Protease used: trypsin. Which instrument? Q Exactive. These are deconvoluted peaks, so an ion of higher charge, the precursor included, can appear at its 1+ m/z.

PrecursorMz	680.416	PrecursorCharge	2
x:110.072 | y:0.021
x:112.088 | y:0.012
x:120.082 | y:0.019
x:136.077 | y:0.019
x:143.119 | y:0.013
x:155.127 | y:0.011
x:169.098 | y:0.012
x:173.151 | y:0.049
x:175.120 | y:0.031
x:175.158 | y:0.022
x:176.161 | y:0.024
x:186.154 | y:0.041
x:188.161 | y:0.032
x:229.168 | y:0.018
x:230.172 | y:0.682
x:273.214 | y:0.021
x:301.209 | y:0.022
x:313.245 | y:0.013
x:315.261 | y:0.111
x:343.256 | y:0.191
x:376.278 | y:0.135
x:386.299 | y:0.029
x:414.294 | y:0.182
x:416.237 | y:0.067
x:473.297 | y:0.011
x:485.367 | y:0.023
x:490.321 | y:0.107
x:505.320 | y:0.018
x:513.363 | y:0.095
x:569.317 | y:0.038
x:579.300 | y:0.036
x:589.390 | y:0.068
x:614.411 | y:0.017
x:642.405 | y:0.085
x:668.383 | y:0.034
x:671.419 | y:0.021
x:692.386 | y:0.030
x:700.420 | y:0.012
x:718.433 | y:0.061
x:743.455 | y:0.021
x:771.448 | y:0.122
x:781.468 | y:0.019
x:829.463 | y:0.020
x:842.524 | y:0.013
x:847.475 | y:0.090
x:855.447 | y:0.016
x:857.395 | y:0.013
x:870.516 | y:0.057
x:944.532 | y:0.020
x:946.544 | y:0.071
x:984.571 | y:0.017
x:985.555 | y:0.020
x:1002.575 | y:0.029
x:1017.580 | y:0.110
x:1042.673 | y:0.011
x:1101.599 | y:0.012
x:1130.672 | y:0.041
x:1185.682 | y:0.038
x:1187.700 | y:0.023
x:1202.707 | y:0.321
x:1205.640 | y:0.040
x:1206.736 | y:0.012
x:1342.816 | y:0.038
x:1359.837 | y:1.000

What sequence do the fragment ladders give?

A precursor at m/z 680.416 with charge 2+ means a neutral mass of 1358.817 Da.

y ions read from the C-terminal end; the starting point is water plus a proton (19.018):
y1 376.278: +357.260 = K(+229.16)
y2 490.321: +114.043 = N
y3 589.390: +99.069 = V
y4 718.433: +129.043 = E
y5 847.475: +129.042 = E
y6 946.544: +99.069 = V
y7 1017.580: +71.036 = A
What is left from the last y ion to MH+: 342.24 = L/I with the terminal +229.16

Here is the b series, read from the N-terminus and starting from a proton (1.007):
b1 343.256: +342.249 = L/I with the terminal +229.16
b2 414.294: +71.038 = A
b3 513.363: +99.069 = V
b4 642.405: +129.042 = E
b5 771.448: +129.043 = E
b6 870.516: +99.068 = V
MH+ less water exceeds the last b ion by 471.30, corresponding to possibly K(+229.16) + N (order not shown)

Calculated mass 1358.818 Da; matched peptide [TMT6plex]-LAVEEVNK[TMT6plex]. These steps cannot tell L from I.

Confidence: very high
Identified fragments: 376.278 y1, 490.321 y2, 589.390 y3, 718.433 y4, 847.475 y5, 946.544 y6, 1017.580 y7, 343.256 b1, 414.294 b2, 513.363 b3, 642.405 b4, 771.448 b5, 870.516 b6, 473.297 y2-NH3, 700.420 y4-H2O, 829.463 y5-H2O, 315.261 a1, 386.299 a2, 485.367 a3, 614.411 a4, 743.455 a5, 842.524 a6, 671.419 precursor-H2O++, 1359.837 precursor, 230.172 cleaved tag